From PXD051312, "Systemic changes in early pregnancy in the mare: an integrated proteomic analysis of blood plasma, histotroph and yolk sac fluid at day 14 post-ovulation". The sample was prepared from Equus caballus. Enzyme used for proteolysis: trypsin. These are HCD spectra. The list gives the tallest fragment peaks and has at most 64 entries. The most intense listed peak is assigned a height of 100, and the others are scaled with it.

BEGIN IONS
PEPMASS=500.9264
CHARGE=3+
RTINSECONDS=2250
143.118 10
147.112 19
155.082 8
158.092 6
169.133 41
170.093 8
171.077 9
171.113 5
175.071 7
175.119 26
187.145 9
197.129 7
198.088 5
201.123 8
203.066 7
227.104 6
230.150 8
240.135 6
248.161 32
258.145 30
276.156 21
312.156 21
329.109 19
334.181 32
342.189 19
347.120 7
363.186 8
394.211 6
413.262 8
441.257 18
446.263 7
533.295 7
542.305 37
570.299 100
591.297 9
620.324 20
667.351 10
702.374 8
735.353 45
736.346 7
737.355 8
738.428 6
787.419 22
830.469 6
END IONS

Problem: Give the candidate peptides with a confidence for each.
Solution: GGARVEPVDSSGIEK (prob. 99%)

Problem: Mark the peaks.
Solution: 147.112 is y1 | 276.156 is y2 | 446.263 is y4 | 533.295 is y5 | 620.324 is y6 | 735.353 is y7 | 342.189 is b4 | 441.257 is b5 | 570.299 is b6 | 667.351 is b7 | 334.181 is b7++ | 258.145 is y2-H2O | 158.092 is a3 | 413.262 is a5 | 542.305 is a6 | 143.118 is int. GI-CO | 169.133 is int. PV-CO | 171.113 is int. GI | 175.071 is int. SS | 197.129 is int. PV | 203.066 is int. DS | 227.104 is int. EP | 312.156 is int. PVD | 347.120 is int. DSSG